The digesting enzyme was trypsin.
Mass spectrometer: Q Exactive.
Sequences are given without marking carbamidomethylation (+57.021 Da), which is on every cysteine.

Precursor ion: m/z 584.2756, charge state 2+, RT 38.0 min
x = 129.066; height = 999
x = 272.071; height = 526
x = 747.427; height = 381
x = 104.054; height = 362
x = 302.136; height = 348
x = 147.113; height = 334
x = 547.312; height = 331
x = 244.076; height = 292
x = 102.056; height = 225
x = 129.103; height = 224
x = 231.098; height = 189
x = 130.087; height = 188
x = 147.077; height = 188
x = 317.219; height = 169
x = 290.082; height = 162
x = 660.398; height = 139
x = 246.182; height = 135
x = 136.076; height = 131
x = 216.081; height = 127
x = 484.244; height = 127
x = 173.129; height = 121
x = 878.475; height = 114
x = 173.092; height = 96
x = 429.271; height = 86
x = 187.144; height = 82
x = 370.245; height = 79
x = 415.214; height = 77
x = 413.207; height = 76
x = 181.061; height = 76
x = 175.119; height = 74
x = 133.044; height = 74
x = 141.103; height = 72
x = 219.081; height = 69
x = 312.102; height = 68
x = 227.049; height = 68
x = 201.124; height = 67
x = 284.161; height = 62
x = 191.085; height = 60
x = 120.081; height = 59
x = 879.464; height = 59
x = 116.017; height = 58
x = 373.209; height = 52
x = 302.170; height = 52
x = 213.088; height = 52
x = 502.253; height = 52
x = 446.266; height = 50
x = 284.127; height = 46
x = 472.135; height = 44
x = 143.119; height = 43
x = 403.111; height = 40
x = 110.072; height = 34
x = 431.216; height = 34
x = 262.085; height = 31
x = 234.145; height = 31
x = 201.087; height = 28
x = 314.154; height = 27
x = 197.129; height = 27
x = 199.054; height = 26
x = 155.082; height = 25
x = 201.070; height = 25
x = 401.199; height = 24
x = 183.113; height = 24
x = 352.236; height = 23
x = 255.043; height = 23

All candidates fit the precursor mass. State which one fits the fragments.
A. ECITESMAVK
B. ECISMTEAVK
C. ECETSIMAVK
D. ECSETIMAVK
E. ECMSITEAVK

Final answer: E, ECMSITEAVK. b and y ions matched: 5 for A, 7 for B, 5 for C, 5 for D and 9 for E.

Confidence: 99%
Fragment assignments: 147.11 [y1+]; 246.18 [y2+]; 317.22 [y3+]; 446.27 [y4+]; 547.31 [y5+]; 660.40 [y6+]; 747.43 [y7+]; 878.48 [y8+]; 290.08 [b2+]; 129.10 [y1-H2O+]; 130.09 [y1-NH3+]; 272.07 [b2-H2O+]; 403.11 [b3-H2O+]; 102.06 [a1+]; 262.09 [a2+]; 173.09 [EA-CO internal]; 173.13 [SI-CO internal]; 183.11 [SI-H2O internal]; 191.09 [MS-CO internal]; 201.07 [MS-H2O internal]; 201.09 [EA internal]; 201.12 [SI internal]; 213.09 [TE-H2O internal]; 219.08 [MS internal]; 231.10 [TE internal]; 284.13 [TEA-H2O internal]; 284.16 [SIT-H2O internal]; 302.14 [TEA internal]; 302.17 [SIT internal]; 431.22 [SITE internal]; 104.05 [M immonium]; 133.04 [C(cam) immonium]